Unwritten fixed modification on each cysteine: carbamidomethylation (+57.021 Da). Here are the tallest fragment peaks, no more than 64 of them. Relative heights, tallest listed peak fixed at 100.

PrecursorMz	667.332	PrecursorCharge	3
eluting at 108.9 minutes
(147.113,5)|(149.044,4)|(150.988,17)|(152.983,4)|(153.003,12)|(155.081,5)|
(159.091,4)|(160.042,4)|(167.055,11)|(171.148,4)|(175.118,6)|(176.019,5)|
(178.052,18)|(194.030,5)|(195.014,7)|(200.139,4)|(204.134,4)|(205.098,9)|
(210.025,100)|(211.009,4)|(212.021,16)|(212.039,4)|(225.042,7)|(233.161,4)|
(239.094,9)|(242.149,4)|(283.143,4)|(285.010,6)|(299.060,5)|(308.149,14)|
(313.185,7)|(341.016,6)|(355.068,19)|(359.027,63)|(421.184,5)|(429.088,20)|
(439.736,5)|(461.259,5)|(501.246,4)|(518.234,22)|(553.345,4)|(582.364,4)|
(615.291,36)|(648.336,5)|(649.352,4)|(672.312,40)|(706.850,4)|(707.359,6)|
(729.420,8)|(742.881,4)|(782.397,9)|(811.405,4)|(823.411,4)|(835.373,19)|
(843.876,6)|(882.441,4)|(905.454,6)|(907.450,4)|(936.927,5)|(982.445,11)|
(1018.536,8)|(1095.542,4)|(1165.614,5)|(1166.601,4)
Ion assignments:
ion	m/z
y1	147.113
y2	204.134
y4	421.184
y5	518.234
y6	615.291
y6^2+	308.149
y7	672.312
y8	835.373
y9	982.445
y10	1095.542
y15^2+	782.397
b2	205.098
b9	905.454
b10	1018.536
b11	1165.614
PSK internal	313.185
PSKGVL internal	582.364
Potential peptides: {"FGMTPSKGVLFYGPPGCGK": "confident"}
Mods: only the fixed ones; Formula: C92H138N22O24S2; Cleavages seen: 11 of 18; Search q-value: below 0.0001; Observed mass: 1998.974 Da; Residues the ladder does not order: F1-G2, M3-T4, P5-V9, G16-C17

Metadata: Species in the dataset: Homo sapiens and Mus musculus. The sample was digested using trypsin. The peptides were measured on Q Exactive.